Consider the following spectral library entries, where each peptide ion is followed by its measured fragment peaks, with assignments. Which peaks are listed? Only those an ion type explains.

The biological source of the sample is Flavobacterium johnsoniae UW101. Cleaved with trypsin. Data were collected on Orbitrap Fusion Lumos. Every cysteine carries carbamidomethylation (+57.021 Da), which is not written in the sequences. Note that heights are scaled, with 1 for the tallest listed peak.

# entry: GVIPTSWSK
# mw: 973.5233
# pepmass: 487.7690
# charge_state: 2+
   peak_mz       Int. Annotation
--------------------------------
   129.102      0.228         a2
   130.086      0.017      y1-17
   147.113      0.028         y1
   157.097      0.158         b2
   159.092      0.023      imm W
   171.113      0.025 internal-PT-28
   199.108      0.043 internal-PT
   211.144      0.016 internal-IP
   216.134      0.025      y2-18
   234.145      0.087         y2
   268.129      0.072 internal-PTS-18
   270.180      0.031         b3
   274.119      0.036 internal-SW
   286.139      0.058 internal-PTS
   353.182      0.290      y6^2+
   409.725      0.027      y7^2+
   420.224      0.067         y3
   472.219      0.046 internal-PTSW
   507.256      0.157         y4
   559.251      0.032 internal-PTSWS
   590.293      0.044      y5-18
   608.304      0.184         y5
   687.345      0.072      y6-18
   705.356      1.000         y6
   818.442      0.099         y7
END
Reliability: confident, 99%

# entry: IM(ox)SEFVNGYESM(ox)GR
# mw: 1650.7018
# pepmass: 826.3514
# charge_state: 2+
   peak_mz       Int. Annotation
--------------------------------
   261.126      0.730         b2
   330.147      0.147      b3-18
   348.158      0.151         b3
   364.117      0.227 internal-M(ox)SE
   402.208      0.220      y4-64
   459.191      0.159      b4-18
   466.208      0.341         y4
   477.201      0.140         b4
   511.185      0.171 internal-M(ox)SEF
   579.260      0.136  y10-18^2+
   595.250      0.133         y5
   751.335      0.251      y7-64
   758.314      0.187         y6
   815.336      0.612         y7
   865.379      1.000      y8-64
   929.378      0.860         y8
   964.446      0.722      y9-64
  1028.444      0.529         y9
  1111.514      0.707     y10-64
  1175.517      0.471        y10
  1240.559      0.202     y11-64
  1327.590      0.905     y12-64
  1391.588      0.580        y12
END
Reliability: fairly confident, 90%

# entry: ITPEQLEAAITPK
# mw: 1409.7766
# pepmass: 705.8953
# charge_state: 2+
   peak_mz       Int. Annotation
--------------------------------
   129.102      0.310      y1-18
   147.113      0.331         y1
   187.144      0.607         a2
   199.108      0.532 internal-TP
   215.139      0.208         b2
   227.102      0.488 internal-PE
   244.166      1.000         y2
   258.107      0.183 internal-EQ
   345.213      0.507         y3
   355.161      0.653 internal-PEQ
   383.227      0.217 internal-AITP
   423.228      0.212      b4-18
   468.245      0.254 internal-PEQL
   598.832      0.615     y11^2+
   600.370      0.404         y6
   729.416      0.631         y7
   842.501      0.798         y8
   970.558      0.650         y9
  1099.598      0.506        y10
  1196.651      0.685        y11
END
Reliability: confident, 99%

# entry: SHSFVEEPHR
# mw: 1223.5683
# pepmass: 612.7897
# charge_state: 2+
   peak_mz       Int. Annotation
--------------------------------
   175.118      0.137         y1
   197.103      0.161         a2
   207.088      0.040      b2-18
   225.098      1.000         b2
   235.119      0.055 internal-PH
   294.119      0.155      b3-18
   312.130      0.186         b3
   392.204      0.044      y3-17
   409.230      0.183         y3
   441.190      0.070      b4-18
   538.272      0.117         y4
   603.784      0.107 precursor-18^2+
   667.315      0.198         y5
   766.383      0.164         y6
   913.450      0.444         y7
   982.471      0.093      y8-18
   983.469      0.110  y8-18 M+1
  1000.482      0.810         y8
END
Reliability: confident, 99%

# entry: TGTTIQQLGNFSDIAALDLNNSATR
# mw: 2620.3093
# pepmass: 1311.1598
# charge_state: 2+
   peak_mz       Int. Annotation
--------------------------------
   159.076      0.200         b2
   175.118      0.309         y1
   215.139      0.253 internal-TI
   343.161      0.463      b4-18
   361.171      0.262         b4
   662.325      0.508         y6
   775.406      0.841         y7
   890.434      0.879         y8
  1074.553      0.960        y10
  1145.587      1.000        y11
  1258.680      0.664        y12
  1373.706      0.360        y13
  1460.736      0.648        y14
  1607.814      0.299        y15
  1778.874      0.868        y17
END
Reliability: confident, 99%